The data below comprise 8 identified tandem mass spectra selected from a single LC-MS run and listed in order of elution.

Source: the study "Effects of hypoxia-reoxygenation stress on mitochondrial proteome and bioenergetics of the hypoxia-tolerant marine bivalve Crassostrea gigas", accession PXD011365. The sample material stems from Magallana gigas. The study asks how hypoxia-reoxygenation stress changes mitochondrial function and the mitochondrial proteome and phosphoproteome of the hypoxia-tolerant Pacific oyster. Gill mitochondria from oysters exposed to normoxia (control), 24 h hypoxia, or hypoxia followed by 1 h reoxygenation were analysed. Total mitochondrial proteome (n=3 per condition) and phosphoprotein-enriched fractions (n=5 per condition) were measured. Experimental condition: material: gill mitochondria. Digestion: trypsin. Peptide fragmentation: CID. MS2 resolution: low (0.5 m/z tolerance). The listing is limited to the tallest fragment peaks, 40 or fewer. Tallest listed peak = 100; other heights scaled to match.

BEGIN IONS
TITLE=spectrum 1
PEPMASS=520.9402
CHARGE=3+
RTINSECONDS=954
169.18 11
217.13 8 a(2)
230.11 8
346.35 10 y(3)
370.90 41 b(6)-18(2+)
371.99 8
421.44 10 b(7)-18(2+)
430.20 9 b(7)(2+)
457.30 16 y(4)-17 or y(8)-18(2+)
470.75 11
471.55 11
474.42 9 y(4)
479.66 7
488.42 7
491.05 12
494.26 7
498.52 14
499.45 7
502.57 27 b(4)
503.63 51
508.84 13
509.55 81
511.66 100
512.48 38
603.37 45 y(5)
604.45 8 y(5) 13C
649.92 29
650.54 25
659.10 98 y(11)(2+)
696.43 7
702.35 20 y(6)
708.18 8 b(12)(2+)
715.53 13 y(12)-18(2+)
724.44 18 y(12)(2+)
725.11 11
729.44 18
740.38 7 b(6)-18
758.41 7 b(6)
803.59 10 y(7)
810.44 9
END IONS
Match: LMKEQQTVEQAQK
Posterior probability: 0.99
Other possibilities: none close
Formula: C65H113N19O23S
Precursor mass error: +0.7 ppm
Backbone bonds with an ion: 9 of 12
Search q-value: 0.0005

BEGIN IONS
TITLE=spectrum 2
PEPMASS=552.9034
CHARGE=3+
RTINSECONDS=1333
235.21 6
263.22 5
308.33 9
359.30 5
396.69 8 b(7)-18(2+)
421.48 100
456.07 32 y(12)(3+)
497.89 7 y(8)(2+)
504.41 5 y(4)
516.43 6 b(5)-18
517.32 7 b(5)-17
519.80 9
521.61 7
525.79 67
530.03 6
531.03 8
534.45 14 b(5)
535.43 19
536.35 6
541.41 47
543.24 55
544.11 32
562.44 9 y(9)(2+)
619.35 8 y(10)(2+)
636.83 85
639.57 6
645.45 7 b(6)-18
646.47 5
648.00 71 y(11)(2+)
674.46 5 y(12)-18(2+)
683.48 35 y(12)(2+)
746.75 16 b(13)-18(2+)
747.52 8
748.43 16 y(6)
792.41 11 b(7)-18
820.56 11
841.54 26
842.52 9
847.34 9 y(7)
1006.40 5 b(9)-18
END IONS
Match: QYAGNEM(ox)VDEGYHK
Posterior probability: 0.99
Other possibilities: none close
Formula: C70H101N19O26S
Precursor mass error: -0.1 ppm
Backbone bonds with an ion: 8 of 13
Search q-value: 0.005

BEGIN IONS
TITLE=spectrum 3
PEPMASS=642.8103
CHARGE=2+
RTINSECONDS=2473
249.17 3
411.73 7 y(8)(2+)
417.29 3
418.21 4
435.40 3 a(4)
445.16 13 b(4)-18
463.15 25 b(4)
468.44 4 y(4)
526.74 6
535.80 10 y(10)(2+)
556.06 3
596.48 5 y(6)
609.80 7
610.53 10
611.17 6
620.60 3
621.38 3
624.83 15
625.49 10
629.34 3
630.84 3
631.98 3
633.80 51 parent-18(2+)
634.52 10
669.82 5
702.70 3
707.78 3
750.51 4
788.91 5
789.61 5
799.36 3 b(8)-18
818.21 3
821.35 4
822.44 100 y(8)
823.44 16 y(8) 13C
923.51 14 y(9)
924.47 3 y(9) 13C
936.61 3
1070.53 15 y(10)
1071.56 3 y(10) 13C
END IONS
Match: VDFTPEGAGTYK
Posterior probability: 0.90
Other possibilities: none close
Formula: C58H85N13O20
Precursor mass error: +2.1 ppm
Backbone bonds with an ion: 5 of 11
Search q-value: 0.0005

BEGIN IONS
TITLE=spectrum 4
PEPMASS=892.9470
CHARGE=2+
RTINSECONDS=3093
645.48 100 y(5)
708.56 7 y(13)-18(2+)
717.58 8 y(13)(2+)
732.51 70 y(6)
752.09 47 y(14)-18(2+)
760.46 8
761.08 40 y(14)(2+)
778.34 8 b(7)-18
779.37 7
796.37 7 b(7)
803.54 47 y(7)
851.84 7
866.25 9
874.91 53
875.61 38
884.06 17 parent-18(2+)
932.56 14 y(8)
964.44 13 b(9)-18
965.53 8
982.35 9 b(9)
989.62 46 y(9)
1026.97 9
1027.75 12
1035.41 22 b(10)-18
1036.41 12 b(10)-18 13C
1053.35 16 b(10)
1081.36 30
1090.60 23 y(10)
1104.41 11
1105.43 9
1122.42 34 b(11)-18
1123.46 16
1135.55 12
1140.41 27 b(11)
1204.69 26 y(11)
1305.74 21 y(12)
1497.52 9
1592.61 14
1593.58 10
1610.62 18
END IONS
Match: TYSQTNTGEASPFLIR
Posterior probability: 0.99
Other possibilities: none close
Formula: C78H121N21O27
Precursor mass error: +3.0 ppm
Backbone bonds with an ion: 10 of 15
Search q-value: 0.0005

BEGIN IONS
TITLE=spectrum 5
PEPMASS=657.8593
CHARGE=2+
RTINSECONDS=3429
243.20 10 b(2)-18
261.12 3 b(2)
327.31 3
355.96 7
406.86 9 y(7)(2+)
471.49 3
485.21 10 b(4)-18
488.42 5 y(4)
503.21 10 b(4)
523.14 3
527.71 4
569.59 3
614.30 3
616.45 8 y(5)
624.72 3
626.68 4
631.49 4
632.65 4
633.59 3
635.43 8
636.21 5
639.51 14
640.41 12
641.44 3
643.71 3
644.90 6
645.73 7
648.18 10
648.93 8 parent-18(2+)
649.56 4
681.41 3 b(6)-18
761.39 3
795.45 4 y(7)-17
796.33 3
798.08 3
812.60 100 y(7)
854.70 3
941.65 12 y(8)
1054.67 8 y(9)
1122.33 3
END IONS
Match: EMLEPVQTLVR
Posterior probability: 0.99
Other possibilities: none close
Formula: C57H99N15O18S
Precursor mass error: +2.1 ppm
Backbone bonds with an ion: 5 of 10
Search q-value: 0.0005

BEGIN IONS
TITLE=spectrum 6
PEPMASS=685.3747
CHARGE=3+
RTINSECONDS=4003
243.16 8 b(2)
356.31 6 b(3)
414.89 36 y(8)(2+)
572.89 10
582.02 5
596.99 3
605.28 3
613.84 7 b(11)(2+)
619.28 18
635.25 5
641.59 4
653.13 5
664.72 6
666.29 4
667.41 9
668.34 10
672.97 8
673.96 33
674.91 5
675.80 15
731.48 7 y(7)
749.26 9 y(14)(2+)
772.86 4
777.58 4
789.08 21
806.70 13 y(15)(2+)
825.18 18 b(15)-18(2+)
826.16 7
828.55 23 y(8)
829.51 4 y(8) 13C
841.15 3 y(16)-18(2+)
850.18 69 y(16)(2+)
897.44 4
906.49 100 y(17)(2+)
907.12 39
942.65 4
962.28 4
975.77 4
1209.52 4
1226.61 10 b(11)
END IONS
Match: NQLSDLDNVKVPPVFAAAR
Posterior probability: 0.90
Other possibilities: none close
Formula: C91H148N26O28
Precursor mass error: +3.2 ppm
Backbone bonds with an ion: 6 of 18
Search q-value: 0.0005

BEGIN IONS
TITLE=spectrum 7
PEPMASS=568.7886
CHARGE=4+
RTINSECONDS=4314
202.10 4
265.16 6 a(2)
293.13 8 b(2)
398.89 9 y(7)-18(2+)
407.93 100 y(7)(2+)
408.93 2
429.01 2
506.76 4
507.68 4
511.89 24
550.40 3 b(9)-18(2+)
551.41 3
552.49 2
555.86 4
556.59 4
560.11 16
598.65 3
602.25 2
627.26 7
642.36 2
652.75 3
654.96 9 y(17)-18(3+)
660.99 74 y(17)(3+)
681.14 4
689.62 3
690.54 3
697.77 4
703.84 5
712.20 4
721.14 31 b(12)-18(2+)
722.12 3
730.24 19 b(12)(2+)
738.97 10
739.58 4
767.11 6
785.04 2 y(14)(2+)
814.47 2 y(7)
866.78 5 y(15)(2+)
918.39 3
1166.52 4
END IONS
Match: YETFYAVDKLLDPGFQTHK
Posterior probability: 0.90
Other possibilities: none close
Formula: C107H154N24O31
Precursor mass error: +1.8 ppm
Backbone bonds with an ion: 4 of 18
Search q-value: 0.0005

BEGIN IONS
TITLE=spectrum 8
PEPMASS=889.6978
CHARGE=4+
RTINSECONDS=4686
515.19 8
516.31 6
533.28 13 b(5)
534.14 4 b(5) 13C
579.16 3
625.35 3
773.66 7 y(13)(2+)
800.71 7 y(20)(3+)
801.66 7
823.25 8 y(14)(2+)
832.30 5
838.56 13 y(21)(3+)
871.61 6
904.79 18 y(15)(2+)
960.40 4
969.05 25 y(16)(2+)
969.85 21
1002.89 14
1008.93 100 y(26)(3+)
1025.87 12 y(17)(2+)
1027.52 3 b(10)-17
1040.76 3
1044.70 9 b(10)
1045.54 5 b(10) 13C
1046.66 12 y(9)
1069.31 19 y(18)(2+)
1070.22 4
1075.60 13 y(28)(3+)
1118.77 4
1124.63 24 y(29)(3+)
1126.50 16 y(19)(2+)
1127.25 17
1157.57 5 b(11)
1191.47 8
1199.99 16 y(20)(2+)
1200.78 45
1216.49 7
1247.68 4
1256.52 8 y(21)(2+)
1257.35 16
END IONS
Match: ANFSLPEEGVLFDSIEYVEQELEATKELVEK
Posterior probability: 0.90
Other possibilities: none close
Formula: C160H247N35O56
Precursor mass error: +1.8 ppm
Backbone bonds with an ion: 13 of 30
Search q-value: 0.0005